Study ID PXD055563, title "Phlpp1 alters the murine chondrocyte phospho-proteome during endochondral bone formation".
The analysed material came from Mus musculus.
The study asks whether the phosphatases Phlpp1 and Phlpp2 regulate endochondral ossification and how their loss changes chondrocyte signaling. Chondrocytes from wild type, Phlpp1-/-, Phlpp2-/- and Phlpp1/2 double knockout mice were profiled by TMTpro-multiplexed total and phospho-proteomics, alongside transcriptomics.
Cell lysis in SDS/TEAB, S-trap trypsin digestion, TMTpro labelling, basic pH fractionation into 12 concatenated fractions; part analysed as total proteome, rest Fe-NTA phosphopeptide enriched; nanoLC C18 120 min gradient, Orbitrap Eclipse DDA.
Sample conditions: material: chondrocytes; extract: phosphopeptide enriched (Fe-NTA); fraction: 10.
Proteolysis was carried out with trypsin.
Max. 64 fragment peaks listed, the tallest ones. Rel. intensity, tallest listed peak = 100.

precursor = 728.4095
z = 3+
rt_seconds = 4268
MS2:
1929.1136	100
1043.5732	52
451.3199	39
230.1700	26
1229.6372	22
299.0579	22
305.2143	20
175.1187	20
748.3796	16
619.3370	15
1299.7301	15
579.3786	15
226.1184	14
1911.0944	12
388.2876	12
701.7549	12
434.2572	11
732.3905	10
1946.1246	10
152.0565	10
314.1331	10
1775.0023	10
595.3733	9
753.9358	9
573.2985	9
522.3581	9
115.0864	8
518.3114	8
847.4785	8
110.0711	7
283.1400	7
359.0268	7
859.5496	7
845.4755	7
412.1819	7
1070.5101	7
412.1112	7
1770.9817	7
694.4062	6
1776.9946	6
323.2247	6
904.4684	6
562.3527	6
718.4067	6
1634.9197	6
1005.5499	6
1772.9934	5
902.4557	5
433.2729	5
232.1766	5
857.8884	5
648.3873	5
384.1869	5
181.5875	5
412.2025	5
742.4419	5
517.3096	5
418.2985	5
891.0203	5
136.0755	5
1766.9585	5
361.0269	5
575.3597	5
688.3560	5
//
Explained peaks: 451.3199 = y1 | 305.2143 = tag ion | 579.3786 = y2 | 434.2572 = b1 | 753.9358 = b8-H3PO4++ | 694.4062 = y3 | 562.3527 = y2-NH3 | 1634.9197 = b9-H3PO4 | 1005.5499 = y6-H3PO4 | 648.3873 = b3 | 575.3597 = b5-H3PO4++
Likeliest peptide: (+304.21)-ELTK(+304.21)S(+79.97)LEDQK(+304.21)
Probability correct: 0.90
Other possibilities: none in contention
Theoretical neutral mass: 2182.2068 Da | Explained intensity: 17% | Bonds covered: 5 of 9 | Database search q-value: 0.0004 | Protein: Tax1-binding protein 1 homolog (Tax1bp1, Q3UKC1) | Position in protein: 615-624 | Protein's organism: Mus musculus | Neutral mass: 2182.207 Da | Order not fixed by the main ion series: L2-T3, K4-E7